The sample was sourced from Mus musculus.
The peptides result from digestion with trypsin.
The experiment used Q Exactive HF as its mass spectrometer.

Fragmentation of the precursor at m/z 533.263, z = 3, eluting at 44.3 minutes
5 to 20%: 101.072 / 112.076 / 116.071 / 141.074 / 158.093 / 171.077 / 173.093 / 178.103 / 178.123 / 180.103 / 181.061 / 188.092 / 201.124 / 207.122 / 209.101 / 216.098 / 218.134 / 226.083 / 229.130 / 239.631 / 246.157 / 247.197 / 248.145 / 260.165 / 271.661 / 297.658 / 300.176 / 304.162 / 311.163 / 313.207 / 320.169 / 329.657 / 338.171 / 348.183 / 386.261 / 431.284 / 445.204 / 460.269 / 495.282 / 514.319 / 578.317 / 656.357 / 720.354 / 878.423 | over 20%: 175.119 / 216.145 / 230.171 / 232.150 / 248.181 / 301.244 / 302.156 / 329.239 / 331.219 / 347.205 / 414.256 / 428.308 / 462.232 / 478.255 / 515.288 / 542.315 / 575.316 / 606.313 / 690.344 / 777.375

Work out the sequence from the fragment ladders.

Charge 3+ and m/z 533.263 put the neutral mass of the precursor at 1596.767 Da.

The y series is read from the C-terminus and starts from water plus a proton (19.018):
y1 175.119: +156.101 = R
y2 246.157: +71.038 = A
y3 347.205: +101.048 = T
y4 462.232: +115.027 = D
y5 575.316: +113.084 = L/I
y6 690.344: +115.028 = D
y7 777.375: +87.031 = S
y8 878.423: +101.048 = T
From the last y ion up to MH+: 719.35 = unidentified residues

b series | from N-terminus | start H+ (1.007):
b1 331.219: +330.212 = T with the terminal +229.16
b2 478.255: +147.036 = M(+15.99)
b3 606.313: +128.058 = Q
b4 720.354: +114.041 = N

Matched peptide: (tmt)-TM(ox)QNTSDLDTAR. Calculated mass: 1596.762 Da. These steps cannot tell L from I.

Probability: 0.99
Labelled peaks: 175.119 y1 | 246.157 y2 | 347.205 y3 | 462.232 y4 | 575.316 y5 | 690.344 y6 | 777.375 y7 | 878.423 y8 | 331.219 b1 | 478.255 b2 | 606.313 b3 | 720.354 b4 | 158.093 y1-NH3 | 229.130 y2-NH3 | 445.204 y4-NH3 | 414.256 b2-CH4SO | 542.315 b3-CH4SO | 656.357 b4-CH4SO | 578.317 a3 | 173.093 TA internal | 216.098 NT internal | 101.072 Imm-Q | 230.171 whole tag